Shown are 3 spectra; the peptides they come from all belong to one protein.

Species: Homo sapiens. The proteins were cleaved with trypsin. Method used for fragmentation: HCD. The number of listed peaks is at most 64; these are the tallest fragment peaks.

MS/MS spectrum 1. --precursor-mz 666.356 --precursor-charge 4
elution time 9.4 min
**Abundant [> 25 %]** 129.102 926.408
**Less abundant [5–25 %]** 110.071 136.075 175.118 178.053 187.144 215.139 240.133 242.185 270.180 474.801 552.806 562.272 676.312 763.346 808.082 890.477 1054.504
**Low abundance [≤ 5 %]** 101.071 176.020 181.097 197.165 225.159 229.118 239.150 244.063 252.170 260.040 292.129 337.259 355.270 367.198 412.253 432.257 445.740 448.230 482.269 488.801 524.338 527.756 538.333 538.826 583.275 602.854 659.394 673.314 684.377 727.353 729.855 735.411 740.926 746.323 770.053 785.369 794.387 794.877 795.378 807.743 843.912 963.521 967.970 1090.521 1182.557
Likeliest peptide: LKLKVEQHVELYQKYSNNSWR (prob. 99%)
Matched peaks: 926.408: y7, 763.346: y6, 136.075: Y immonium, 242.185: b2, 1054.504: y8, 110.071: H immonium, 676.312: y5, 175.118: y1, 562.272: y4, 808.082: y19+++ isotope, 355.270: b3, 448.230: y3, 659.394: b11++, 488.801: b8++, 794.387: y12++, 292.129: internal YQ, 602.854: b10++, 843.912: y13++, 229.118: internal VE, 101.071: Q immonium, 729.855: y11++, 1182.557: y9, 527.756: y8++, 337.259: b3-H2O, 538.333: b9++, 727.353: y17+++, 1090.521: y17++, 807.743: y19+++, 740.926: b12++, 225.159: b2-NH3, 746.323: y6-NH3, 583.275: y9-NH3++, 785.369: y12-H2O++, 770.053: y18+++, 967.970: y15-NH3++, 673.314: y10++

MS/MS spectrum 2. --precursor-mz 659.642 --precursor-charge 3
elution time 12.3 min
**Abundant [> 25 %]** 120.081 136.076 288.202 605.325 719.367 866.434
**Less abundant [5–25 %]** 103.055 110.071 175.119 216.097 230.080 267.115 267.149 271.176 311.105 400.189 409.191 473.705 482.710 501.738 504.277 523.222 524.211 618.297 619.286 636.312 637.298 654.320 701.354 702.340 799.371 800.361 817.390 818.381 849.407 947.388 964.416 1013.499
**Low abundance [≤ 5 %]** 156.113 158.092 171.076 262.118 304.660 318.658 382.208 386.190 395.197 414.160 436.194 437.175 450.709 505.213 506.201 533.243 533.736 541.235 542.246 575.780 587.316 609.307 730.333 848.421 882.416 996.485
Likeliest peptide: QSTHSIYM(ox)FFNTSELR (prob. 99%)
Matched peaks: 120.081: F immonium, 719.367: y6, 136.076: Y immonium, 288.202: y2, 866.434: y7, 605.325: y5, 702.340: y6-NH3, 175.119: y1, 504.277: y4, 800.361: b7-NH3, 637.298: b6-NH3, 1013.499: y8, 473.705: b8-H2O++, 849.407: y7-NH3, 817.390: b7, 636.312: b6-H2O, 964.416: b8, 701.354: y6-H2O, 654.320: b6, 523.222: b5-H2O, 400.189: b7-H2O++, 482.710: b8++, 947.388: b8-NH3, 110.071: H immonium, 311.105: internal YM(ox), 216.097: b2, 524.211: b5-NH3, 409.191: b7++, 799.371: b7-H2O, 271.176: y2-NH3, 437.175: b4-NH3, 996.485: y8-NH3, 318.658: b6-H2O++, 587.316: y5-H2O, 848.421: y7-H2O, 158.092: y1-NH3, 262.118: b5-H2O++, 541.235: b5, 436.194: b4-H2O

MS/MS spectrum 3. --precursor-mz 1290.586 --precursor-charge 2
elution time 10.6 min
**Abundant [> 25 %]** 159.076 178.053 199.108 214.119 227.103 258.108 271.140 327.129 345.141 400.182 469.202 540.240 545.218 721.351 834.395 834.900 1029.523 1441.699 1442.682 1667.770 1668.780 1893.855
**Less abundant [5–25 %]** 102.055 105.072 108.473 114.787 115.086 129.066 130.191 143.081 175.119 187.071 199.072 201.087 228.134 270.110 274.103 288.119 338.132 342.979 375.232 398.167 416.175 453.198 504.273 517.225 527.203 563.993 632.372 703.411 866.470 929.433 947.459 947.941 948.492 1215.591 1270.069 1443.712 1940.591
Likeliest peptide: (carb)-VAGESAEPEPEPEADYYAKEVTR (prob. 99%)
Matched peaks: 227.103: internal EP, 1668.780: y14 isotope, 1029.523: y8, 1441.699: y12, 258.108: internal AGE, 1893.855: y16, 1667.770: y14, 400.182: b4, 721.351: y12++, 834.900: y14++ isotope, 834.395: y14++, 199.108: internal EP-CO, 540.240: b6-H2O, 271.140: b3, 214.119: b2, 469.202: b5-H2O, 159.076: internal SA, 345.141: internal AGES, 947.459: y16++, 453.198: internal EPEP, 632.372: y5, 175.119: y1, 288.119: internal ESA, 375.232: y3, 129.066: internal AG, 703.411: y6, 201.087: internal AE, 274.103: internal GES, 866.470: y7, 1215.591: y10, 102.055: E immonium, 143.081: b1, 504.273: y4, 270.110: internal ESA-H2O, 187.071: internal GE, 115.086: a1

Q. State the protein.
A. Transforming growth factor beta-1 proprotein (TGFB1, P01137).

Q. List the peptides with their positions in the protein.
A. VAGESAEPEPEPEADYYAKEVTR (88-110), QSTHSIYMFFNTSELR (126-141), LKLKVEQHVELYQKYSNNSWR (160-180).

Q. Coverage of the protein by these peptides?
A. Sequence coverage: 60/390 residues, 15%.